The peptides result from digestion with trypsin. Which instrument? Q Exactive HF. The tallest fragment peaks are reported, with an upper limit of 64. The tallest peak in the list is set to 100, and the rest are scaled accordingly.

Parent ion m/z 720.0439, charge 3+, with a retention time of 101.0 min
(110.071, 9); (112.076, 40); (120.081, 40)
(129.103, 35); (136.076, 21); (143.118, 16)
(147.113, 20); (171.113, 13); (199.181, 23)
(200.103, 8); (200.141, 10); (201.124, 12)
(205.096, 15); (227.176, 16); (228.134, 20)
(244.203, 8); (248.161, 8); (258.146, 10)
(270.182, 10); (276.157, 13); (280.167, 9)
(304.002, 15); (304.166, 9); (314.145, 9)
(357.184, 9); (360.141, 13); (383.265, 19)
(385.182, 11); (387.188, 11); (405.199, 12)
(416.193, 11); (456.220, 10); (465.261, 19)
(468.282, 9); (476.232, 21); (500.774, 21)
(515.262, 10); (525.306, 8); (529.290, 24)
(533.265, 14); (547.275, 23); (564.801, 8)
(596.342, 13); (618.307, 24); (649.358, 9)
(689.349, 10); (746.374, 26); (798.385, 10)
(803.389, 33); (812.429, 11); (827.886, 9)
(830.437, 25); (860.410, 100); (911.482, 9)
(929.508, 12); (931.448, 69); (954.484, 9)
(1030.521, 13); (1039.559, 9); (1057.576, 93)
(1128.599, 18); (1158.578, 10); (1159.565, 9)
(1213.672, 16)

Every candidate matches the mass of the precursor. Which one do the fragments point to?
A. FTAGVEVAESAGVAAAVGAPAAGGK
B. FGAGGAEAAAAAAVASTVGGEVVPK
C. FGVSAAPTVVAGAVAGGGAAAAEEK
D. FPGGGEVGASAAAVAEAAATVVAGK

C; FGVSAAPTVVAGAVAGGGAAAAEEK. For the b and y ions, the match counts are 1 for A, 3 for B, 20 for C and 2 for D.

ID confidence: 0.99
Peak labels: 120.081 immonium F, 129.103 y1-H2O, 143.118 internal VA-CO, 147.113 y1, 171.113 internal VA, 200.103 internal AGA, 201.124 internal TV, 205.096 b2, 228.134 internal VAG, 258.146 y2-H2O, 270.182 internal VVA, 276.157 y2, 304.166 b3, 387.188 y3-H2O, 405.199 y3, 468.282 internal PTVVA, 476.232 y4, 515.262 b6-H2O, 525.306 internal PTVVAG, 533.265 b6, 547.275 y5, 618.307 y6, 689.349 y7, 746.374 y8, 803.389 y9, 812.429 b9-H2O, 830.437 b9, 860.410 y10, 911.482 b10-H2O, 929.508 b10, 931.448 y11, 1030.521 y12, 1039.559 b12-H2O, 1057.576 b12, 1128.599 b13, 1158.578 y14